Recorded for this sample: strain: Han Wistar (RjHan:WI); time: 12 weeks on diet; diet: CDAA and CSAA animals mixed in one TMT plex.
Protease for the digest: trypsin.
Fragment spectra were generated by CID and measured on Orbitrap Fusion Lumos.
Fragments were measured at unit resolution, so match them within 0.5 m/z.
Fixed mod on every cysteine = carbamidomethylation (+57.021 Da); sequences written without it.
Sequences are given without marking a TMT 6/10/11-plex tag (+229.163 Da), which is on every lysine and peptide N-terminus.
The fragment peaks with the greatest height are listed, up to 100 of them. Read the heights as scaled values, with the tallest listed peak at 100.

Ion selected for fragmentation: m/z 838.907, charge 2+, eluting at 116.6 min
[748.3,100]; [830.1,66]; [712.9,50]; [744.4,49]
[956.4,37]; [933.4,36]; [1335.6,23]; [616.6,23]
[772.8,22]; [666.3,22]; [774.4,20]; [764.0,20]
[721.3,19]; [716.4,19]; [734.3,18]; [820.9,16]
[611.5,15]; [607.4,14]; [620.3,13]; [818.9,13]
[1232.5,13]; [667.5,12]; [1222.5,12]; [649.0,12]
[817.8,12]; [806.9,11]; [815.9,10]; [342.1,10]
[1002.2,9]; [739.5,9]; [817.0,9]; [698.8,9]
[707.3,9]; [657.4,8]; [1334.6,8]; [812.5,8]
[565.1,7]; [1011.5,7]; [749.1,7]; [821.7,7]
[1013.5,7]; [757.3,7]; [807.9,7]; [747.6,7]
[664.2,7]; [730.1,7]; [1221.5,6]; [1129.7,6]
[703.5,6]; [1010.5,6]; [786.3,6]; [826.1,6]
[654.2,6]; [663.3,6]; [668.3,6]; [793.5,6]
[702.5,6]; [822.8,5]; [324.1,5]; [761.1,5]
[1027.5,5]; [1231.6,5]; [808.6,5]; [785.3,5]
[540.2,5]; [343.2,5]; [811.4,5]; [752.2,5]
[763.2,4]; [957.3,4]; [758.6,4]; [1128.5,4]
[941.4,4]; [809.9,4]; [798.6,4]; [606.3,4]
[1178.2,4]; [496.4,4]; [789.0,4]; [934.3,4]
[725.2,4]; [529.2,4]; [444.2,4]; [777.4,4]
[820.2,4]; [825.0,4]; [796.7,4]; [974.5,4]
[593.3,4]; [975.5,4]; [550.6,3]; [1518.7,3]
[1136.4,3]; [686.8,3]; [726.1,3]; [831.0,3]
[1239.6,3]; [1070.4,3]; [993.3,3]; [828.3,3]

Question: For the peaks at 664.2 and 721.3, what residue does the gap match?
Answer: They sit 57.1 apart, and that matches glycine (G) (residue mass 57.0).

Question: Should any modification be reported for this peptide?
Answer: The answer is no.

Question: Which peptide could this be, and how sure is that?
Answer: ITYHPDGPEGQAY
Probability: 99%

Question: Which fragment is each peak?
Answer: b12++ 748.3 | p-H2O++ 830.1 | b11++ 712.9 | b4 744.4 | b6 956.4 | y9 933.4 | y7 721.3 | a4 716.4 | b3 607.4 | b9++ 620.3 | b10++ 649.0 | y12 1334.6 | b7 1013.5 | y6 664.2 | b9-H2O 1221.5 | b1 343.2 | b6 M+1 957.3 | y9 M+1 934.3 | b2 444.2 | b9 1239.6 | y10 1070.4